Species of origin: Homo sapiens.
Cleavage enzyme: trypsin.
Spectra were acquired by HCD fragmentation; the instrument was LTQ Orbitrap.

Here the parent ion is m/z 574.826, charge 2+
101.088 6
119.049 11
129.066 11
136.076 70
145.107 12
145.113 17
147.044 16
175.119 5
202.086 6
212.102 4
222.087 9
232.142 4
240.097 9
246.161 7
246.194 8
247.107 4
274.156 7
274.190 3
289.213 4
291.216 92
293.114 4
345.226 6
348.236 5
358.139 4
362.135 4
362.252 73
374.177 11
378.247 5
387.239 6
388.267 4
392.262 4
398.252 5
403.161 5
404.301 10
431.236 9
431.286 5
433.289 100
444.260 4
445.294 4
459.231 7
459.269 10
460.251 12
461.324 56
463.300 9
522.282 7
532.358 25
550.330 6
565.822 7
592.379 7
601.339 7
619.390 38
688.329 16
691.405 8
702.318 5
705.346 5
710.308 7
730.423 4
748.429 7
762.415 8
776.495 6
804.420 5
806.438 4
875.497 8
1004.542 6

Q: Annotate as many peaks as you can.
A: 246.161 is a1 | 274.156 is b1 | 274.190 is y1-NH3 | 291.216 is y1 | 387.239 is b2 | 404.301 is y2 | 444.260 is b3 | 461.324 is y3 | 565.822 is parent-H2O++ | 688.329 is b5 | 762.415 is y6 | 875.497 is y7

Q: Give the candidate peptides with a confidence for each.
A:
1. [iTRAQ4plex]-ELGEDGLK[iTRAQ4plex], near certain, 98%

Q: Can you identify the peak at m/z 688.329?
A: m/z 688.329 represents b5, namely the first 5 residues (ELGED), charge 1+.

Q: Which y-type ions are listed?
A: y1, y2, y3, y6 and y7.

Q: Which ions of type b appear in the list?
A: b1, b2, b3 and b5.

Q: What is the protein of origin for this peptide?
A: Aldehyde dehydrogenase X, mitochondrial (ALDH1B1, P30837), residues 493 to 500.